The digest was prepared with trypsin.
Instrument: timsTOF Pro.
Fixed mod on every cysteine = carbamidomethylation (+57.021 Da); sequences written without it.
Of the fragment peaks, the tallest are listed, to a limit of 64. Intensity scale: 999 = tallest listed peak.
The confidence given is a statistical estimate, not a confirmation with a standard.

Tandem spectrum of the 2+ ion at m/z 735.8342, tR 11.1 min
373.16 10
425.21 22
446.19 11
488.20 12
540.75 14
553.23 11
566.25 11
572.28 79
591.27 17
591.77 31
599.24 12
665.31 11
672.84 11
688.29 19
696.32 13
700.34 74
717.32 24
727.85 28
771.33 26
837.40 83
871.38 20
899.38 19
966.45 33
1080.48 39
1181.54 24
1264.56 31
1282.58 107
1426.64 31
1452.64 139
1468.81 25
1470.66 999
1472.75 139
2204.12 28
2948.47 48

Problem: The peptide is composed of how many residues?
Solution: A total of 12 residues.

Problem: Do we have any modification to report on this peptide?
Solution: None to report.

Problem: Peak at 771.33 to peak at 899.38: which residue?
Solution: Here the gap is 128.05, a match for glutamine (Q) with its residue mass of 128.06.

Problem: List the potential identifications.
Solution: STTTNEHQFYSR 99%

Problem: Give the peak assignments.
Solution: y3 425.21 | y4 572.28 | y5 700.34 | y6 837.40 | y7 966.45 | y8 1080.48 | y8++ 540.75 | y9 1181.54 | y9++ 591.27 | y10 1282.58 | b7 771.33 | b8 899.38 | y10-H2O 1264.56 | b5-NH3 488.20 | p 1470.66 | int TTNE 446.19